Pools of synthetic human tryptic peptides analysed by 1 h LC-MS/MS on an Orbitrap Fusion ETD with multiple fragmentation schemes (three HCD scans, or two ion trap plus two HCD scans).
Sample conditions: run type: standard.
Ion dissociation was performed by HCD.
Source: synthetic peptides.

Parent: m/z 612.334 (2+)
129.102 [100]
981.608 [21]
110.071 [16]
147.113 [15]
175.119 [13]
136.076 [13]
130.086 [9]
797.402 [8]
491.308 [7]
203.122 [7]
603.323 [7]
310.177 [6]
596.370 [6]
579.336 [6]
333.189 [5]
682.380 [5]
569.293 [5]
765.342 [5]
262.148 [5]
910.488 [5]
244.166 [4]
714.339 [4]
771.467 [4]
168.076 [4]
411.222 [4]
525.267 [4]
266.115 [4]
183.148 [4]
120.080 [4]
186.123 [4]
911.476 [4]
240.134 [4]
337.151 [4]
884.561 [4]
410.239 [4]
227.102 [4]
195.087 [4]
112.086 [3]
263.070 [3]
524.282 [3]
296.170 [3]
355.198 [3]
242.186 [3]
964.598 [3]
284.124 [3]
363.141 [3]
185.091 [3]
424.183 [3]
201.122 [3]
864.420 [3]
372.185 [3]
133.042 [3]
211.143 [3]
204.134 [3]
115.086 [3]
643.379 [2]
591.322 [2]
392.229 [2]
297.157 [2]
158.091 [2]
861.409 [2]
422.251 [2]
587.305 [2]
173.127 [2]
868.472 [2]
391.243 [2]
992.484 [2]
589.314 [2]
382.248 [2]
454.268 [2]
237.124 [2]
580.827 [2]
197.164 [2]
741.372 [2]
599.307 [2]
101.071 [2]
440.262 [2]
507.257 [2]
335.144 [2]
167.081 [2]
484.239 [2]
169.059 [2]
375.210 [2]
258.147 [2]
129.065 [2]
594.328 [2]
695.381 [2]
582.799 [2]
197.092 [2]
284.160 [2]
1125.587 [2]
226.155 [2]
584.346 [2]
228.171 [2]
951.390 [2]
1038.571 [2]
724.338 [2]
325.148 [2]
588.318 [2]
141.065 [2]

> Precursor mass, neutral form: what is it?
1222.653 Da, obtained as 2 × (m/z − 1.00728).

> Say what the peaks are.
101.071: a1, 129.102: y1-H2O, 130.086: y1-NH3, 136.076: immonium Y, 147.113: y1, 158.091: a2, 168.076: b2-H2O, 169.059: b2-NH3, 296.170: b3-H2O, 297.157: b3-NH3, 310.177: y2, 410.239: b4-NH3, 411.222: y3, 524.282: b5-H2O, 525.267: b5-NH3, 569.293: y5, 603.323: parent-H2O^2, 682.380: y6, 695.381: b7-NH3, 797.402: y7, 910.488: y8, 1038.571: y9

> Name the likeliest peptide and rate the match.
QGKIDLGTTYK (confidence 99%)

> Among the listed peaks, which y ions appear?
y1, y2, y3, y5, y6, y7, y8 and y9.

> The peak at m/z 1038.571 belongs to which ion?
That's y9 at m/z 1038.571, in other words the last 9 residues (KIDLGTTYK), charge 1+.